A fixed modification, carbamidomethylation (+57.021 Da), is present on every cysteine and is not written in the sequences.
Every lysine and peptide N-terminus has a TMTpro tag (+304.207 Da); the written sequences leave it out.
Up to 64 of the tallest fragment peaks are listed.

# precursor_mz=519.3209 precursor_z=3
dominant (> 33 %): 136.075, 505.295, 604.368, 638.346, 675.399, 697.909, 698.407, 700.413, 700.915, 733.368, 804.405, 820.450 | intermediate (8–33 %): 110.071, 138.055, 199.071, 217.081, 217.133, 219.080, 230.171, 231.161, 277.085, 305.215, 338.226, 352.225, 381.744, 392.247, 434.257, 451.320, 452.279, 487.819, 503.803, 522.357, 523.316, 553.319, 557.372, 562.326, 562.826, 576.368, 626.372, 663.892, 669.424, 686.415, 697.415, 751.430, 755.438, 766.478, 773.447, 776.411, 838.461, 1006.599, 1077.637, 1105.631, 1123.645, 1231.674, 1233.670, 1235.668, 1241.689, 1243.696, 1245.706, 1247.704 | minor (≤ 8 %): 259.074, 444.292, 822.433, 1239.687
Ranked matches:
  RIESPFAK	good
Modified residues: only the fixed ones | Formula: C59[13C]14H120N14[15N]4O18 | Backbone bonds with an ion: 6 of 7 | Measured neutral mass: 1554.941 Da
Assignments: 522.357 y2; 451.320 y1; 773.447 b4-NH3; 766.478 y4; 686.415 b3-NH3; 1077.637 a7; 669.424 y3; 305.215 cleaved tag; 352.225 b3++; 1105.631 b7; 557.372 b2-NH3; 553.319 b7++; 231.161 b1++

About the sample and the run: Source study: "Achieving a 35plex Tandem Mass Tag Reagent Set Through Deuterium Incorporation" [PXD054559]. Origin (species): Homo sapiens. Experimental condition: material: cells. The protease here was trypsin. Acquired with HCD fragmentation.